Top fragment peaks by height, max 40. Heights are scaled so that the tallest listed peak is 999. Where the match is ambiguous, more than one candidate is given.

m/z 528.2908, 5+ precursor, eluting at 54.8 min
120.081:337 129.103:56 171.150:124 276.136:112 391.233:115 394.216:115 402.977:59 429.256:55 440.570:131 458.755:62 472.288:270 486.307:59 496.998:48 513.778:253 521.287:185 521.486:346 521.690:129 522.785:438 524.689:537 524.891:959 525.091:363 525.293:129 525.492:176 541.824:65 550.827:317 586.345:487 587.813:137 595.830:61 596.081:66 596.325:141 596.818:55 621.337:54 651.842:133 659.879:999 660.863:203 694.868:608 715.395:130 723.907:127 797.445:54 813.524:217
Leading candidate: EKHAHSILQFQFAEVKEALKQR (good)
Modified residues: none | Molecular formula: C119H189N35O33 | Precursor error: -0.4 ppm | Matched intensity: 69% | Bond coverage: 7 of 21 | From protein: Leucine-rich repeat flightless-interacting protein 1 (LRRFIP1, Q32MZ4) | Protein positions: 223-244 | Protein's organism: Homo sapiens | Order not fixed by the main ion series: E1-L8, V15-R22
Ion assignments: 120.081 -> immonium F; 276.136 -> int(QF); 391.233 -> y10(3+); 440.570 -> b11(3+); 458.755 -> b8(2+); 486.307 -> y8(2+); 513.778 -> b9-H2O(2+); 522.785 -> b9(2+); 524.689 -> parent-H2O(5+); 524.891 -> parent-NH3(5+); 525.091 -> parent-NH3(5+) isotope; 525.293 -> parent-NH3(5+) 2nd isotope; 525.492 -> parent-NH3(5+) 3rd isotope; 541.824 -> y9-H2O(2+); 550.827 -> y9(2+); 586.345 -> y10(2+); 596.325 -> b10(2+); 651.842 -> b11-NH3(2+); 659.879 -> y11(2+); 715.395 -> y12-NH3(2+); 723.907 -> y12(2+); 797.445 -> y13(2+)

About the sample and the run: Derived from Homo sapiens. Peptides were produced with trypsin as the protease. Fragmentation: HCD.